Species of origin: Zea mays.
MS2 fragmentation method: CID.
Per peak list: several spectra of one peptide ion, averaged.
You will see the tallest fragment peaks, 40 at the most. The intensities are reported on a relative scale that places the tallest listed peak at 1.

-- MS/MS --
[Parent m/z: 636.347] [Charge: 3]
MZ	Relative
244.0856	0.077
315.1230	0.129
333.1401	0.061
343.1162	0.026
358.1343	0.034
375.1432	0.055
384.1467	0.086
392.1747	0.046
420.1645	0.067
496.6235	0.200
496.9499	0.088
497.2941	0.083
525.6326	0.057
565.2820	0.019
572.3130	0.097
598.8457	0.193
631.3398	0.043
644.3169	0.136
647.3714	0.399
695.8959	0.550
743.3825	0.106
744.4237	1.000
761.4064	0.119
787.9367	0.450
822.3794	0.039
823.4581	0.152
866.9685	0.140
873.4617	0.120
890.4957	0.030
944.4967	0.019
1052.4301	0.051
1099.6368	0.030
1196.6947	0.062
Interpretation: SSSASPPPPPIKPVSYAPK
Conf.: high
Other candidates: none
Modifications: none
Chemical formula: C88H139N21O26
Monoisotopic mass: 1906.0200 Da
Cleavages seen: 10 of 18
Order not fixed by the main ion series: P10-K12, P13-V14, S15-K19
Annotation: b3-H2O at 244.0856; b4-H2O at 315.1230; b4 at 333.1401; a5 at 392.1747; b5 at 420.1645; y5 at 565.2820; y11^2+ at 598.8457; y12^2+ at 647.3714; y13^2+ at 695.8959; y14^2+ at 744.4237; y7 at 761.4064; y15^2+ at 787.9367; y16^2+ at 823.4581; y17^2+ at 866.9685; y10 at 1099.6368; y11 at 1196.6947